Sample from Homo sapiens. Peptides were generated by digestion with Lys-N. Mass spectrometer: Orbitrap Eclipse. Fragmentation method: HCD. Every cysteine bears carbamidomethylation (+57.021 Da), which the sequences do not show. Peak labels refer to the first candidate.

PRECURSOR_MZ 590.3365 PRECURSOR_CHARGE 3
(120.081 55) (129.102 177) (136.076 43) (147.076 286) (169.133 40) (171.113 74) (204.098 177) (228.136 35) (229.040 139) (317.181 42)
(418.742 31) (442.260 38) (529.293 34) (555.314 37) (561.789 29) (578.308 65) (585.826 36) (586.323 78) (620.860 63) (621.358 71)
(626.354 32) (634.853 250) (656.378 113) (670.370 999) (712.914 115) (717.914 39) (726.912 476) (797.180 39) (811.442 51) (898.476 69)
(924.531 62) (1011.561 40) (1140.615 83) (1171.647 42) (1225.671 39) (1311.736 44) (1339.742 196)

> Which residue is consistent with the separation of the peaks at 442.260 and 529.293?
A residue mass of 87.032, that of serine (S), matches the observed gap of 87.033.

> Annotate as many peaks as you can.
imm. F at 120.081, y2 at 147.076, int LG at 171.113, y3 at 204.098, int LGG at 228.136, y4 at 317.181, b4 at 442.260, b5 at 529.293, b10^2 at 578.308, y12^2 at 620.860, y12^2 13C at 621.358, b6 at 626.354, b11^2 at 634.853, b12^2 at 670.370, b13-H2O^2 at 717.914, b13^2 at 726.912, a12 at 1311.736, b12 at 1339.742

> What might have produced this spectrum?
KALESPERPFLAILGGA, 0.99

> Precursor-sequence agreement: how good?
Calc. m/z 590.3367, error -0.4 ppm.